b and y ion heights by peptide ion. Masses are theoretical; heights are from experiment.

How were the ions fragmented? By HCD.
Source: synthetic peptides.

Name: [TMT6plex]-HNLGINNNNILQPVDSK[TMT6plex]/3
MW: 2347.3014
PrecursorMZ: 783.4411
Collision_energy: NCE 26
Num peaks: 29
367.229 2 b1+
376.276 4 y1+
387.732 26 y5++
439.756 2 b6++
451.761 4 y6++
463.308 13 y2+
481.272 2 b2+
496.777 3 b7++
553.799 10 b8++
578.335 13 y3+
594.356 4 b3+
610.820 77 b9++
651.378 2 b4+
667.362 81 b10++
677.403 5 y4+
723.904 27 b11++
764.462 8 b5+
774.456 100 y5+
787.934 26 b12++
878.505 3 b6+
902.514 13 y6+
992.547 1 b7+
1015.599 15 y7+
1106.590 1 b8+
1128.683 1 y8+
1220.633 2 b9+
1333.717 2 b10+
1446.802 2 b11+
1574.860 2 b12+

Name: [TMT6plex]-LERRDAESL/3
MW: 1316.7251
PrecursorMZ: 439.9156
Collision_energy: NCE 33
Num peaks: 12
132.102 100 y1+
219.134 86 y2+
314.703 14 b3++
343.254 11 b1+
392.753 25 b4++
423.725 75 y7++
450.267 56 b5++
472.297 56 b2+
485.785 11 b6++
550.307 50 b7++
593.823 28 b8++
628.398 11 b3+

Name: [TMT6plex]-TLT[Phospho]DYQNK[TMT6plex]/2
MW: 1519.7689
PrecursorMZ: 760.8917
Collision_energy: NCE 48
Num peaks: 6
331.218 100 b1+
376.276 49 y1+
444.302 25 b2+
490.319 36 y2+
618.377 11 y3+
781.441 18 y4+

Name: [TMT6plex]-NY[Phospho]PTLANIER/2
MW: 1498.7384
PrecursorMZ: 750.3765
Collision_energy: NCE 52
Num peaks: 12
175.119 100 y1+
304.162 14 y2+
344.213 99 b1+
417.246 6 y3+
531.289 7 y4+
587.243 61 b2+
602.326 8 y5+
684.296 6 b3+
715.410 4 y6+
785.343 14 b4+
898.427 3 b5+
913.510 5 y8+

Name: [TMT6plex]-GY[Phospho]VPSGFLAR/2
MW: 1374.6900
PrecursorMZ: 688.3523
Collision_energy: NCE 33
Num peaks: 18
175.119 100 y1+
246.156 19 y2+
287.192 13 b1+
359.240 16 y3+
506.309 15 y4+
530.221 23 b2+
563.330 26 y5+
629.290 57 b3+
650.362 4 y6+
726.343 3 b4+
747.415 36 y7+
813.375 11 b5+
846.483 10 y8+
870.396 24 b6+
1017.464 27 b7+
1089.513 3 y9+
1130.548 17 b8+
1201.586 21 b9+